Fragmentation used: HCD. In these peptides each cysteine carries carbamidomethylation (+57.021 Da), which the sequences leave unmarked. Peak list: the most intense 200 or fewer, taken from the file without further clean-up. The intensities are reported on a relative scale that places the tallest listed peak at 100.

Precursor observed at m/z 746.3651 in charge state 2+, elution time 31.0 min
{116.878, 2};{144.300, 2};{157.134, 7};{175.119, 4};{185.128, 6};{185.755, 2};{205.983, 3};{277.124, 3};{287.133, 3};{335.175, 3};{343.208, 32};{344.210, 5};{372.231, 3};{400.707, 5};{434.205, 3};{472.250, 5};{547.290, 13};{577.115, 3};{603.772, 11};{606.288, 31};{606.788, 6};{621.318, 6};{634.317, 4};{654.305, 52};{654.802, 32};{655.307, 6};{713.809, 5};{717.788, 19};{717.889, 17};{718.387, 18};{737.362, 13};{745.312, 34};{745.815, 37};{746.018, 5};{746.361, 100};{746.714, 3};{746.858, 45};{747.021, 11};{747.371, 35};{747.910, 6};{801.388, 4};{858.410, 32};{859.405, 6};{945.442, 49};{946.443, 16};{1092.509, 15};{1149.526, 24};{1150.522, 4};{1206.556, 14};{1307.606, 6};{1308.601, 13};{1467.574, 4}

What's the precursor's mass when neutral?
In daltons, 1490.716, from (m/z − 1.00728) × 2.

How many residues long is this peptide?
It contains 16 residues.

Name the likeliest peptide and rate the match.
AITGGFSGGSNAEPAR 99%

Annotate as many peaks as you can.
157.13 = a2, 175.12 = y1, 185.13 = b2, 343.21 = y3, 344.21 = y3 M+1, 472.25 = y4, 547.29 = b6, 603.77 = y13^2, 634.32 = b7, 654.31 = y14^2, 654.80 = y14^2 M+1, 655.31 = y14^2 M+2, 737.36 = p-H2O^2, 746.36 = p^2, 746.86 = p^2 M+1, 801.39 = y8, 858.41 = y9, 859.41 = y9 M+1, 945.44 = y10, 946.44 = y10 M+1, 1092.51 = y11, 1149.53 = b13, 1150.52 = b13 M+1, 1206.56 = y13, 1307.61 = y14